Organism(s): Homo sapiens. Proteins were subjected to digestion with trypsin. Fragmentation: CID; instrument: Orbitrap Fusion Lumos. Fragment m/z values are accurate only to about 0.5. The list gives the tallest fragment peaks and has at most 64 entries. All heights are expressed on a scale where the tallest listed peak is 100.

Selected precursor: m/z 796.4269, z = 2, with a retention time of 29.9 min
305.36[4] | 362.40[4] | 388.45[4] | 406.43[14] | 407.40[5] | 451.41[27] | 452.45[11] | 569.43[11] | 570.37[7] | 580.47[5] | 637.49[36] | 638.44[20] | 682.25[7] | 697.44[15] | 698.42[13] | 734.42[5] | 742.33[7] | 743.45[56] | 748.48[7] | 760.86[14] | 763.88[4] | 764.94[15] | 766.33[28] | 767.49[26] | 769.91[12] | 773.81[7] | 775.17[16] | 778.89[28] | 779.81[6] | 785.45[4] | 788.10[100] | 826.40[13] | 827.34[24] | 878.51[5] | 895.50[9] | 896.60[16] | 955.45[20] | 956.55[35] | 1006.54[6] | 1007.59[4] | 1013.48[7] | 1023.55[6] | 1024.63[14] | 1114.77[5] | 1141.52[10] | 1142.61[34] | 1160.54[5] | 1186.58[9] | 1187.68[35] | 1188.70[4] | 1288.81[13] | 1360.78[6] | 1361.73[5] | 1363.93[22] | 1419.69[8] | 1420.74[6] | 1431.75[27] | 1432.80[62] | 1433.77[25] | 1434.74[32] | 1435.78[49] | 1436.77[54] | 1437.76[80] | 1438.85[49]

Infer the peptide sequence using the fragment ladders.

Precursor m/z 796.4269, charge 2+, neutral mass 1590.839 Da.

The y ladder begins at 19.018 (water plus a proton) and is read from the C-terminus:
y1 451.41: +432.39 = K(+304.21)
y2 580.47: +129.06 = E
y3 637.49: +57.02 = G
y4 766.33: +128.84 = E
y5 895.50: +129.17 = E
y6 1023.55: +128.05 = Q
y7 1186.58: +163.03 = Y
What remains between the final y ion and the whole peptide (MH+)? 405.27 = T with the terminal +304.21

b ions in order from the N-terminus, measured from a proton (1.007):
b1 406.43: +405.42 = T with the terminal +304.21
b2 569.43: +163.00 = Y
b3 697.44: +128.01 = Q
b4 826.40: +128.96 = E
b5 955.45: +129.05 = E
b? 1141.52: +186.07 = maybe W, or A + D, or E + G, or S + V; order not shown
From the last b ion to the whole peptide (MH+ - H2O): 432.32 = K(+304.21)

Peptide matched to the spectrum: (tmtpro)-TYQEEGEK(tmtpro), computed mass 1590.839 Da.

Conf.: 99%
Ions assigned:
- b1, 406.43
- b1 13C, 407.40
- y1, 451.41
- y1 13C, 452.45
- b2, 569.43
- y2, 580.47
- y3, 637.49
- y3 13C, 638.44
- b3, 697.44
- y4-H2O, 748.48
- y4, 766.33
- b4, 826.40
- y5-NH3, 878.51
- y5, 895.50
- b5, 955.45
- y6-NH3, 1006.54
- y6-NH3 13C, 1007.59
- y6, 1023.55
- b7, 1141.52
- y7, 1186.58